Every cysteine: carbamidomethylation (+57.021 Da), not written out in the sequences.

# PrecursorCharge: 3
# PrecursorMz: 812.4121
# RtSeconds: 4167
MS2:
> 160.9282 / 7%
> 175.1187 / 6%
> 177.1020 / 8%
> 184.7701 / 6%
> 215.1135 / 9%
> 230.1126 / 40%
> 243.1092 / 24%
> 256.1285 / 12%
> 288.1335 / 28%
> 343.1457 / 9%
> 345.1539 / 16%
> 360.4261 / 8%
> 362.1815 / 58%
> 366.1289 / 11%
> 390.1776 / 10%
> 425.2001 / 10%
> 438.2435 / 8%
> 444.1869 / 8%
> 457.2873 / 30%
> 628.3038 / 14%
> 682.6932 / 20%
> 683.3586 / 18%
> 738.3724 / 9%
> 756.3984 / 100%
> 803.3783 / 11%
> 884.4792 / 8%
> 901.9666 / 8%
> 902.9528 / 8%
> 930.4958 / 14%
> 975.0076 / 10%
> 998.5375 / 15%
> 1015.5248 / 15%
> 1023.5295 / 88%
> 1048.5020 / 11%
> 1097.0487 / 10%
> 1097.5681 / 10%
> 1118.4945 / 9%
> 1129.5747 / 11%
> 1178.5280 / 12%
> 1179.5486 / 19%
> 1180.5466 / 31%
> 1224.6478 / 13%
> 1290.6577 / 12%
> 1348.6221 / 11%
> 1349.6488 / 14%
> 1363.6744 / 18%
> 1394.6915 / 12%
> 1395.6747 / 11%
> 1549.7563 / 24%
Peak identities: 215.1135 a4; 243.1092 b4; 256.1285 int. PTG; 362.1815 a5; 390.1776 b5; 457.2873 y4; 756.3984 y7; 975.0076 y17 2+; 998.5375 y9; 1023.5295 y18 2+; 1129.5747 y10; 1363.6744 y12; 1549.7563 y13
Ranked matches:
- GGAGFPTGLKWSFMNKPSDGRPK - 90%
Formula: C110H167N31O30S | Theoretical neutral mass: 2434.2216 Da | Explained intensity: 47% | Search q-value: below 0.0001 | Protein's organism: Homo sapiens | Neutral mass: 2434.214 Da

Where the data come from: The sample derives from Homo sapiens. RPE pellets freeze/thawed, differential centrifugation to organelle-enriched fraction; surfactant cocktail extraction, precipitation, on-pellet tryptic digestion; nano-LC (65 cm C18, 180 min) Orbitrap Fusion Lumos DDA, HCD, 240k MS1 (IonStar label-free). Sample conditions: material: retinal pigment epithelium, organelle-enriched fraction; clinical group: no AMD (Minnesota Grading System stage 1). Proteins were subjected to digestion with trypsin. These spectra were measured on Orbitrap Fusion Lumos.